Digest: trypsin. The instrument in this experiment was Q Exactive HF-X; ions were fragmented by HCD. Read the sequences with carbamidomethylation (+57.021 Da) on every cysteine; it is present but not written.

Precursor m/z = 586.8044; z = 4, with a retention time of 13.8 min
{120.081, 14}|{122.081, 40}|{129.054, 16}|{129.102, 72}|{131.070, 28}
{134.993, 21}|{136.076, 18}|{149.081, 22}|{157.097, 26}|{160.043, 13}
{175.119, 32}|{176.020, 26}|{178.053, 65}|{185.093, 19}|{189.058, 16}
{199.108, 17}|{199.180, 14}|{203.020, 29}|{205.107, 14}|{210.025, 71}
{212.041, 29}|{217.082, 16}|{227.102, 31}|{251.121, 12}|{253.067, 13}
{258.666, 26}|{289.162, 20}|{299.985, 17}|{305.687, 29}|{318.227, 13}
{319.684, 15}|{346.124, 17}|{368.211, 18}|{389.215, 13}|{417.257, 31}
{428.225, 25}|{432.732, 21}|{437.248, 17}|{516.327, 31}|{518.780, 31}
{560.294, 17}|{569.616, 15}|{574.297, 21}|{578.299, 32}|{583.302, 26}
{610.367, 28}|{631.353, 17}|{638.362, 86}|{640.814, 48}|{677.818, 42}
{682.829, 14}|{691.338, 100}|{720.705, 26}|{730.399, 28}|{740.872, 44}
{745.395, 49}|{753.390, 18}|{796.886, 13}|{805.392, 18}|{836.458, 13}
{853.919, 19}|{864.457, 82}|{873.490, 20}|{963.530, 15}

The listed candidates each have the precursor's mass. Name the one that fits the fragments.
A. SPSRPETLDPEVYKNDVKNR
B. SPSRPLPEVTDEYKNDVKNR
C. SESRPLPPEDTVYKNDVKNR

B, peptide SPSRPLPEVTDEYKNDVKNR.

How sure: 99%
Fragment ions:
Y immonium	136.076
a2	157.097
y1	175.119
b2	185.093
internal PE-28	199.108
internal TD	217.082
internal PE	227.102
y4(2+)	258.666
y2	289.162
b6(2+)	319.684
internal TDE	346.124
b7(2+)	368.211
y3	417.257
b4	428.225
b8(2+)	432.732
y7(2+)	437.248
y4	516.327
y8(2+)	518.780
y14(3+)	569.616
y9-18(2+)	574.297
y9(2+)	583.302
a6	610.367
y5	631.353
b6	638.362
y10(2+)	640.814
y11-17(2+)	682.829
y11(2+)	691.338
y18(3+)	720.705
y12(2+)	740.872
y6	745.395
y13-17(2+)	796.886
y13(2+)	805.392
a8	836.458
y14(2+)	853.919
b8	864.457
y7	873.490
b9	963.530